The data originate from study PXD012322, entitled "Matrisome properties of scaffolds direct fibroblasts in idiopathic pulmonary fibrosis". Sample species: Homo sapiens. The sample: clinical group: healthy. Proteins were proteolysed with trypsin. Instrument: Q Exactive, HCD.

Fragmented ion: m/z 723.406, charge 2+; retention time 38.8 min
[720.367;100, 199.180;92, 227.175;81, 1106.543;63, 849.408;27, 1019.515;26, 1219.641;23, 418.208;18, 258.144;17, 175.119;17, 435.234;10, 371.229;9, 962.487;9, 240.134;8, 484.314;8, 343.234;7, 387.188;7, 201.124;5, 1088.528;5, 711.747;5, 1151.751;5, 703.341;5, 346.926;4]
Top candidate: ILISGLEPSTPYR [near certain, 99%]
Elemental formula: C66H108N16O20; Monoisotopic mass: 1444.7926 Da; Bond coverage: 8 of 12; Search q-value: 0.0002; Precursor neutral mass: 1444.797 Da
Assignments: 175.12 [y1], 435.23 [y3], 720.37 [y6], 849.41 [y7], 962.49 [y8], 1019.52 [y9], 1106.54 [y10], 1219.64 [y11], 227.18 [b2], 484.31 [b5], 418.21 [y3-NH3], 703.34 [y6-NH3], 1088.53 [y10-H2O], 199.18 [a2], 201.12 [int IS], 240.13 [int ISG-H2O], 258.14 [int ISG], 371.23 [int LISG], 387.19 [int SGLE]